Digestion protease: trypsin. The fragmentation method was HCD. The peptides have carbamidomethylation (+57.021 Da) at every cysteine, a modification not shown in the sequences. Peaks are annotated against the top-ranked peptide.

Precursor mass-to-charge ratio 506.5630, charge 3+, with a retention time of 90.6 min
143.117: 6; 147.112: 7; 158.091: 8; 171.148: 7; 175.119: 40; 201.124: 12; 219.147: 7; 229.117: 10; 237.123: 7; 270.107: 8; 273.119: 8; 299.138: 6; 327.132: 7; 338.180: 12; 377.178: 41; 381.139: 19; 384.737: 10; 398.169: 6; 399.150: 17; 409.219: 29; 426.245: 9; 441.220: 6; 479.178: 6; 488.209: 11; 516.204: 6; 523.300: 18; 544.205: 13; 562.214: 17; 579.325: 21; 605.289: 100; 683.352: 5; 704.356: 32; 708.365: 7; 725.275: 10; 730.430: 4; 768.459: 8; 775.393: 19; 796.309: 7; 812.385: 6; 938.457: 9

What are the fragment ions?
y1-NH3: 158.091
y1: 175.119
int VE-CO: 201.124
int VE: 229.117
y2-NH3: 273.119
int YY-CO: 299.138
int YY: 327.132
y3: 377.178
int YYA: 398.169
b4-H2O: 399.150
y4-H2O: 488.209
b5-H2O: 562.214
y5: 605.289
y6: 704.356
b6-H2O: 725.275
y7: 775.393
b7-H2O: 796.309
y8: 938.457

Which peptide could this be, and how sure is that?
1. EDATYYAVVESDR [0.99]

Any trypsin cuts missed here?
It has none.

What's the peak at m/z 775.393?
The peak at m/z 775.393 is assigned to y7, which represents the last 7 residues (AVVESDR), charge 1+.

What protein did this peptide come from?
Swiss Army Knife 2H phosphoesterase domain-containing protein (B9G79_08870, A0A1Z3N891, Bdellovibrio bacteriovorus), residues 133 to 145.